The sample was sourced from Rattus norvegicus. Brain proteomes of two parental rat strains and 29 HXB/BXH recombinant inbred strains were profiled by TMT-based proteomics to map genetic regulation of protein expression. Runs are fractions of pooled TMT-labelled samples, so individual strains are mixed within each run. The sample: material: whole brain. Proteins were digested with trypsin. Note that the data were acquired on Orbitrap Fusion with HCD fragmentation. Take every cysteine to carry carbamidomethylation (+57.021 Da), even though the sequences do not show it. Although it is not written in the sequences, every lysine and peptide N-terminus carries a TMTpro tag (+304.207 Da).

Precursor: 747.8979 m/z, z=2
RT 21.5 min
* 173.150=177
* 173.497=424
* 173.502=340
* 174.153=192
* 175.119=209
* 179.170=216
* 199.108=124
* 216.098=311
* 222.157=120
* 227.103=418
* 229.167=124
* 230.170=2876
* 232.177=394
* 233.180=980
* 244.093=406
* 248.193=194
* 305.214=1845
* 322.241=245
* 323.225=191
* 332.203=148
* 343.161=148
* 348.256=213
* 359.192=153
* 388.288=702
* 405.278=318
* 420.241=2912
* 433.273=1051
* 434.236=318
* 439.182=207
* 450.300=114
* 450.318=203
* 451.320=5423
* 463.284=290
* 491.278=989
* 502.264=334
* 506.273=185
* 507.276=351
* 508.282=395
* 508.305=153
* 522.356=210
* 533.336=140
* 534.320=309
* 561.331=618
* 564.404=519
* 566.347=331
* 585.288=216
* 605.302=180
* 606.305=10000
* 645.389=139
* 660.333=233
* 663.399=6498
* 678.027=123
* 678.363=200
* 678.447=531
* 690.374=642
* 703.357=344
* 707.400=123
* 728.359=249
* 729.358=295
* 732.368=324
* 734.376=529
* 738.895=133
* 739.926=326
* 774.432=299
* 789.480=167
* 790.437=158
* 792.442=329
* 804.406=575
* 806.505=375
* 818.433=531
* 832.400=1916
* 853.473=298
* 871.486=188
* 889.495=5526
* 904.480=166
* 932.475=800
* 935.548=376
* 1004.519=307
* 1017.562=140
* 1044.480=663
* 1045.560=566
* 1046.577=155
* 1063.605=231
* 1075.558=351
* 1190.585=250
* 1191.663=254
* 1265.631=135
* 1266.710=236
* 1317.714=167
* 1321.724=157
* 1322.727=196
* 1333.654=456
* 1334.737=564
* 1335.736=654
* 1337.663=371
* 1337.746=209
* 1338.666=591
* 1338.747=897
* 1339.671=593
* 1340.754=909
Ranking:
1) DADPEPDK - 99%
PTMs: only the fixed ones; Calculated mass: 1493.7859 Da; Explained intensity: 58%; Bond coverage: 7 of 7; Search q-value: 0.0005; From protein: Diacylglycerol kinase zeta (Dgkz, O08560); Location: 28-35; Organism: Rattus norvegicus
Assigned peaks:
451.320	y1
566.347	y2
663.399	y3
792.442	y4
889.495	y5
1004.519	y6
1075.558	y7
420.241	b1
491.278	b2
606.305	b3
703.357	b4
832.400	b5
1044.480	b7
645.389	y3-H2O
774.432	y4-H2O
871.486	y5-H2O
463.284	a2
804.406	a5
738.895	p-H2O++
199.108	internal-PE-CO
227.103	internal-PE
439.182	internal-DPEP
305.214	cleaved tag